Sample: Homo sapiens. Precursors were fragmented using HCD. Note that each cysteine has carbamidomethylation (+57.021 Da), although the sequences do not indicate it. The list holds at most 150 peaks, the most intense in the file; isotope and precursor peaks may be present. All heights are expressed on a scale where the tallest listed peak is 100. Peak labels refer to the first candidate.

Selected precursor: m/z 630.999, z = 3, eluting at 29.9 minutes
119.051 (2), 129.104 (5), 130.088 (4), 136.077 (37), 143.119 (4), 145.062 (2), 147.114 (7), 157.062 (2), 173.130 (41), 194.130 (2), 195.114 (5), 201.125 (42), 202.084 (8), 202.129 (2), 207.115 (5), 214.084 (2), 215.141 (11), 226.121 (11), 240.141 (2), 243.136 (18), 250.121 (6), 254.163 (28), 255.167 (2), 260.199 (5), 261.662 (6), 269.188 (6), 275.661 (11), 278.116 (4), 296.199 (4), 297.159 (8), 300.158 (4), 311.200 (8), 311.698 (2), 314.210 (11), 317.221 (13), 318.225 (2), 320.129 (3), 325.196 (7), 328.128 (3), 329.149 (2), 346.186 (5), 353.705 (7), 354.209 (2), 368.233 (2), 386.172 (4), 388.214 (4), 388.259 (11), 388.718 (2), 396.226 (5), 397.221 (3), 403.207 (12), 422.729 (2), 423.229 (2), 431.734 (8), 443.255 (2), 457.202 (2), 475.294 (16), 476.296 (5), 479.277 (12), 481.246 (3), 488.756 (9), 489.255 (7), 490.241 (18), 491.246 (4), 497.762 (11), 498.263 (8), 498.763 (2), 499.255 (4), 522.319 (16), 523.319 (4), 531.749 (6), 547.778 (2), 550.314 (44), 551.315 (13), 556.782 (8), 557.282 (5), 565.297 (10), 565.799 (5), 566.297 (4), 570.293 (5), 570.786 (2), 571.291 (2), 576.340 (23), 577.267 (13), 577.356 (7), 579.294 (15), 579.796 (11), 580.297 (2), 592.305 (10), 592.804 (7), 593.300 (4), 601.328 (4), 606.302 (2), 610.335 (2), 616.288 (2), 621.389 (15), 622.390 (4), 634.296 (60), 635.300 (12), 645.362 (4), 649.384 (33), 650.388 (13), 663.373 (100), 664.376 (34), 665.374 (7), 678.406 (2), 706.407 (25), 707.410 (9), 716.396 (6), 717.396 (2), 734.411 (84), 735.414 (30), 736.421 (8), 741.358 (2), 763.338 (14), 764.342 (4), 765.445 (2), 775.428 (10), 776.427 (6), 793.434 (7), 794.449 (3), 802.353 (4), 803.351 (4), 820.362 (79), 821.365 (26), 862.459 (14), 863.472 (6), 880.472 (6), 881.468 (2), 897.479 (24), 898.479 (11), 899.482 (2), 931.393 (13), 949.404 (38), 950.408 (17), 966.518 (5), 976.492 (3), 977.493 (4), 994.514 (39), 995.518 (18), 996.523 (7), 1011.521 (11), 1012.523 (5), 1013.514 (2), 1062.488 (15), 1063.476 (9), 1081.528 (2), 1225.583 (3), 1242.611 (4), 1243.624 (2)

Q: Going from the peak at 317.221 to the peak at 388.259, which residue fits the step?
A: For a gap of 71.038, the match is alanine (A), with residue mass 71.037.

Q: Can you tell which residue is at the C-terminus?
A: Lysine (K)

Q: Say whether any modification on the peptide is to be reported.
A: Negative.

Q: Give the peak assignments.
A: 147.114 y_1 +K | 260.199 y_2 +L | 317.221 y_3 +G | 388.259 y_4 +A | 475.294 y_5 +S | 576.340 y_6 +T | 663.373 y_7 +S | 734.411 y_8 +A | 897.479 y_9 +Y | 1011.521 y_10 +N | 1242.611 y_13 +GSS | 254.163 b_2 +PR | 479.277 b_4 +PQ | 240.141 b_4²⁺ | 550.314 b_5 +A | 275.661 b_5²⁺ | 649.384 b_6 +V | 325.196 b_6²⁺ | 706.407 b_7 +G | 353.705 b_7²⁺ | 793.434 b_8 +S | 397.221 b_8²⁺ | 880.472 b_9 +S | 994.514 b_10 +N | 497.762 b_10²⁺ | 579.294 b_11²⁺ +Y | 129.104 y_1-H2O | 130.088 y_1-NH3 | 645.362 y_7-H2O | 716.396 y_8-H2O | 1081.528 y_11-NH3 | 1225.583 y_13-NH3 | 775.428 b_8-H2O | 388.214 b_8-H2O²⁺ | 862.459 b_9-H2O | 431.734 b_9-H2O²⁺ | 977.493 b_10-NH3 | 488.756 b_10-H2O²⁺ | 570.293 b_11-H2O²⁺ | 570.786 b_11-NH3²⁺ | 606.302 b_12-NH3²⁺ | 522.319 a_5 | 621.389 a_6 | 678.406 a_7 | 765.445 a_8 | 966.518 a_10 | 145.062 internal GS | 202.084 internal SN | 226.121 internal PQ | 250.121 internal NY-CO | 278.116 internal NY | 297.159 internal PQA | 396.226 internal PQAV | 136.077 imm Y | 255.167 b_2+i | 318.225 y_3+i | 354.209 b_7²⁺+i | 388.718 b_8-H2O²⁺+i | 476.296 y_5+i | 489.255 b_10-H2O²⁺+i | 498.263 b_10²⁺+i | 498.763 b_10²⁺+2i | 523.319 a_5+i | 551.315 b_5+i | 571.291 b_11-NH3²⁺+i | 579.796 b_11²⁺+i | 580.297 b_11²⁺+2i | 622.390 a_6+i | 650.388 b_6+i | 664.376 y_7+i | 665.374 y_7+2i | 707.410 b_7+i | 717.396 y_8-H2O+i | 735.414 y_8+i | 736.421 y_8+2i | 776.427 b_8-H2O+i | 881.468 b_9+i | 898.479 y_9+i | 899.482 y_9+2i | 995.518 b_10+i | 996.523 b_10+2i | 1012.523 y_10+i | 1243.624 y_13+i

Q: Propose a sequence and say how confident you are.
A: PRPQAVGSSNYASTSAGLK, very high, 99%